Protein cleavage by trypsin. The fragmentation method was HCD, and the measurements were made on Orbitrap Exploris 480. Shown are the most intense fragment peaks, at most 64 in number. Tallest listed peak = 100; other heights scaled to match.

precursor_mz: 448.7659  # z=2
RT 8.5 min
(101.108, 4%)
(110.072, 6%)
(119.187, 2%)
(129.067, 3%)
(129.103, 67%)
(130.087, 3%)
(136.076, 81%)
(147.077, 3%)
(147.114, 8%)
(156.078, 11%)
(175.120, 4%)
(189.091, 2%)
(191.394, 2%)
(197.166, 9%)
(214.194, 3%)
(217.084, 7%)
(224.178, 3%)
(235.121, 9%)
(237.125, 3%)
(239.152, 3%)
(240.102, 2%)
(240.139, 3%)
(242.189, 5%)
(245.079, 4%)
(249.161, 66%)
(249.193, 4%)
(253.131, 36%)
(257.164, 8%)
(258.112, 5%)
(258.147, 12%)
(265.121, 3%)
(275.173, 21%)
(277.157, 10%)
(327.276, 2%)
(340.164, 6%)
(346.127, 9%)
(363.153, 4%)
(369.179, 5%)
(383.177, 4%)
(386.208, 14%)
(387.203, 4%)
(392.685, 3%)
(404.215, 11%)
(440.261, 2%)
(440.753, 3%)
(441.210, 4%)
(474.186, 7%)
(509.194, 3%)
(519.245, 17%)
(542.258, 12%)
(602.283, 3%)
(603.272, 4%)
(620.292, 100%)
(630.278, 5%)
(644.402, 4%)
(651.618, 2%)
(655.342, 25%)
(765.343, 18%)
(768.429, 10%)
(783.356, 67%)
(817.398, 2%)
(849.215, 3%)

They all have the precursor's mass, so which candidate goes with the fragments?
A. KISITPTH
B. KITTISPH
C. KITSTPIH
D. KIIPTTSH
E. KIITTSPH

E
b and y ion matches: 4 for A, 7 for B, 4 for C, 5 for D and 9 for E.

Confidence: near certain
Annotation: 101.108 a1; 110.072 H immonium; 156.078 y1; 214.194 a2; 224.178 b2-H2O; 235.121 y2-H2O; 242.189 b2; 253.131 y2; 327.276 a3; 340.164 y3; 441.210 y4; 542.258 y5; 644.402 b6; 655.342 y6; 768.429 y7